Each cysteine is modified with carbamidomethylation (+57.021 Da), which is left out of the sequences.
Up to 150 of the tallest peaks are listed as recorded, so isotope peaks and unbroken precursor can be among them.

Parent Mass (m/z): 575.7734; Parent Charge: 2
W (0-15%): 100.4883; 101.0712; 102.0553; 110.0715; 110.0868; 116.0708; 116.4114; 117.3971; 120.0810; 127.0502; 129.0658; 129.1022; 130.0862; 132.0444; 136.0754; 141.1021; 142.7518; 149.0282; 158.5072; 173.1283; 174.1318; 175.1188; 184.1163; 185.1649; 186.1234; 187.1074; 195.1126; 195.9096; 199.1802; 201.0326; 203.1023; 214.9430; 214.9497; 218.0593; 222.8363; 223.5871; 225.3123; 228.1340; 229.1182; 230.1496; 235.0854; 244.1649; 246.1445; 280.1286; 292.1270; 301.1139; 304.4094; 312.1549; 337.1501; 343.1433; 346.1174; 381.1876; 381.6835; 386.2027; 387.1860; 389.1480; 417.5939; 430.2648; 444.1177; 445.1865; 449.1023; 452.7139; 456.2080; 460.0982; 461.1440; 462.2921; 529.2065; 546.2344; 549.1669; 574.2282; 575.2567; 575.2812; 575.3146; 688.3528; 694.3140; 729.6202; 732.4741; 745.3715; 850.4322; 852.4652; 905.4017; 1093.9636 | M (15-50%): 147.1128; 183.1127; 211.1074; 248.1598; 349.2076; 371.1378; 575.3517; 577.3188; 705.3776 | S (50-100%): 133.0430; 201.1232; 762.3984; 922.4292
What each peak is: [(147.11, "y1"), (248.16, "y2"), (349.21, "y3"), (462.29, "y4"), (705.38, "y6"), (762.40, "y7"), (922.43, "y8"), (229.12, "b2"), (389.15, "b3"), (129.10, "y1-18"), (130.09, "y1-17"), (230.15, "y2-18"), (688.35, "y6-17"), (745.37, "y7-17"), (905.40, "y8-17"), (452.71, "y8-18(2+)"), (211.11, "b2-18"), (371.14, "b3-18"), (102.06, "a1"), (201.12, "a2"), (203.10, "int. TT"), (218.06, "int. CG"), (301.11, "int. GQD"), (346.12, "int. CGQ"), (445.19, "int. VCGQ"), (461.14, "int. CGQD"), (101.07, "Q immonium"), (133.04, "C(cam) immonium")]
ID: EVCGQDITTK (very high)
Molecular formula: C46H79N13O19S; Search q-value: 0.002; Measured neutral mass: 1149.532 Da; Cleavage: one end was not made by the enzyme; Residues whose order the peaks leave open: E1-V2, Q5-D6

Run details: The sample under study is from Homo sapiens. Recorded for this sample: strain: U2OS; material: cell lysate pull-down (bound fraction); extract: nanotrap immunoprecipitation. Digested with trypsin. These spectra were measured on Q Exactive HF. These are deconvoluted peaks, so an ion of higher charge, the precursor included, can appear at its 1+ m/z.